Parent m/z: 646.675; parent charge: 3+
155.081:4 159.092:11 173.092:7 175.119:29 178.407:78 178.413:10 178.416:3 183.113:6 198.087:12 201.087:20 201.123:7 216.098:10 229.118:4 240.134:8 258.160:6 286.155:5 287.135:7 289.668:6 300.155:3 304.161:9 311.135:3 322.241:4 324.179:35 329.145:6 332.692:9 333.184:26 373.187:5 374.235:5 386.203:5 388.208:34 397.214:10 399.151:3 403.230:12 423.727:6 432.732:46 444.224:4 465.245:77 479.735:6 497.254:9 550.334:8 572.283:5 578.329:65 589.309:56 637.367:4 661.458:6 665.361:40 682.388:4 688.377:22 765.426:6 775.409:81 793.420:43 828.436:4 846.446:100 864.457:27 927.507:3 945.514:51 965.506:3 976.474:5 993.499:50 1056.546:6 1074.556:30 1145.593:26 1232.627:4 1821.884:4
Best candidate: [TMTpro]-C[Carbamidomethyl]LSQAEVASVWVER, confident
PTMs: a TMTpro tag on the N-terminus and carbamidomethylation on C1 | Elemental formula: C78[13C]7H137N21[15N]2O26S | Monoisotopic mass: 1937.0001 Da | Share of listed intensity explained: 77% | Bonds covered: 13 of 13 | Source protein: Protein SAAL1 (SAAL1, Q96ER3) | Neutral mass: 1937.003 Da | Peptide ends: one end was not made by the enzyme
Fragment matches: {"y_1": 175.119, "y_2": 304.161, "y_3": 403.230, "y_4": 589.309, "y_5": 688.377, "y_6": 775.409, "y_6 2+": 388.208, "y_7": 846.446, "y_7 2+": 423.727, "y_8": 945.514, "y_9": 1074.556, "y_10": 1145.593, "b_1": 465.245, "b_2": 578.329, "b_3": 665.361, "b_4": 793.420, "b_5": 864.457, "b_6": 993.499, "y_2-H2O": 286.155, "y_2-NH3": 287.135, "y_3-NH3": 386.203, "y_4-NH3": 572.283, "y_7-H2O": 828.436, "y_8-H2O": 927.507, "y_9-H2O": 1056.546, "b_6-NH3": 976.474, "b_9-H2O": 1232.627, "a_2": 550.334, "a_3": 637.367, "a_4": 765.426, "a_6": 965.506, "int. AE-CO": 173.092, "int. LS-H2O": 183.113, "int. SQ-H2O": 198.087, "int. AE": 201.087, "int. LS": 201.123, "int. SQ": 216.098, "int. EV": 229.118, "int. AEV": 300.155, "int. QAE-H2O": 311.135, "int. QAE": 329.145, "int. SVW": 373.187, "int. ASVW": 444.224, "W immonium": 159.092}

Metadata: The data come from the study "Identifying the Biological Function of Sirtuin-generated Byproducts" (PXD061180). Sample organism: Homo sapiens. Enzyme: trypsin. Peptides were fragmented with HCD and the spectra were recorded on Orbitrap Fusion Lumos.